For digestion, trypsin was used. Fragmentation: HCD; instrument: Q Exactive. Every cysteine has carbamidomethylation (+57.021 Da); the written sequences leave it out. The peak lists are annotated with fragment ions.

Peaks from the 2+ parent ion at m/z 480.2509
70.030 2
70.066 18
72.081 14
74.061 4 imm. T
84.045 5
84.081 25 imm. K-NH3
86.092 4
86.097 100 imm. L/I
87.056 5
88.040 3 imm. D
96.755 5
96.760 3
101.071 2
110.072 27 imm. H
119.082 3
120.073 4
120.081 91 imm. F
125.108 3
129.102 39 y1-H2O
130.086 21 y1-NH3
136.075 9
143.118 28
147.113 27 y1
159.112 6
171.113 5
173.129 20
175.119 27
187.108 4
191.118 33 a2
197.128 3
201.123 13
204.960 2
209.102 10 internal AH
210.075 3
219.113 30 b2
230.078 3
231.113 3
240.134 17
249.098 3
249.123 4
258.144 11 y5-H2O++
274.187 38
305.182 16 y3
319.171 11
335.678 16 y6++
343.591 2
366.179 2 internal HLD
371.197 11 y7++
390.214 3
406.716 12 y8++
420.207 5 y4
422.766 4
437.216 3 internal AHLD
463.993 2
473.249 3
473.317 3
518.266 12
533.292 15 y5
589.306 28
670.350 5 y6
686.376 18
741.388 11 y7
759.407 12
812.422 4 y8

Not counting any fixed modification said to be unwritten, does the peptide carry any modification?
No, none to report.

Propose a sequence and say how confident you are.
FAAHLDGTK
Match confidence: very strong
Other candidates: none

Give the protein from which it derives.
Aminopeptidase (TRIADDRAFT_22803, B3RRX5, Trichoplax adhaerens), residues 692 to 700.